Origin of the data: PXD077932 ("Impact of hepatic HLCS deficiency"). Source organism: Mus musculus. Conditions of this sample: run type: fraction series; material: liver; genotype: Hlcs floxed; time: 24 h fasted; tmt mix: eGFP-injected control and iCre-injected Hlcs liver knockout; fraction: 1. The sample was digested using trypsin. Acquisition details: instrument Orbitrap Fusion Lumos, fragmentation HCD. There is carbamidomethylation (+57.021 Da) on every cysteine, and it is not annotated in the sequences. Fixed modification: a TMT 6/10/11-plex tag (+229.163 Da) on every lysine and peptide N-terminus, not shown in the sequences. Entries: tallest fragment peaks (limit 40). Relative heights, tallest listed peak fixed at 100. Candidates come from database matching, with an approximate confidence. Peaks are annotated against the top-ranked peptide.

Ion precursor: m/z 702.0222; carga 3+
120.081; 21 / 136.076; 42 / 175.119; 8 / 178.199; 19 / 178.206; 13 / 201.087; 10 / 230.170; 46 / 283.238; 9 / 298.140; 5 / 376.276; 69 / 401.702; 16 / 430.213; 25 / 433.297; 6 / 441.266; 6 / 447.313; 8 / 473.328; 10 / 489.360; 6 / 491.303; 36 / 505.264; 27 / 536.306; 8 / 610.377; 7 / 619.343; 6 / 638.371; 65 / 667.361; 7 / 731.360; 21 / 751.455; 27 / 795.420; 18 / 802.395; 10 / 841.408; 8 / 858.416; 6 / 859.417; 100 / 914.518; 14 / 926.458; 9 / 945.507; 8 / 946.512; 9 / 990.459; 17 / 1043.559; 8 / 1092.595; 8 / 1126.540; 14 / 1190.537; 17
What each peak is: 859.417 (b7), 376.276 (y1), 638.371 (y3), 230.170 (tag ion), 136.076 (immonium Y), 491.303 (y2), 505.264 (b3), 751.455 (y4), 731.360 (b5), 120.081 (immonium F), 795.420 (b7-CH4SO), 990.459 (b8), 1190.537 (b10), 914.518 (y5), 1126.540 (b10-CH4SO), 201.087 (EA internal), 802.395 (b6), 926.458 (b8-CH4SO), 1043.559 (y6), 841.408 (b7-H2O), 667.361 (b5-CH4SO), 441.266 (b3-CH4SO), 298.140 (APE internal)
Hits:
  M(ox)GAPEAGMAEYLFDK, 99%
Elemental formula: C88[13C]8H148N18[15N]2O28S2
Precursor mass error: +1.2 ppm
Explained intensity: 78%
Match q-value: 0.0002
Protein's organism: Mus musculus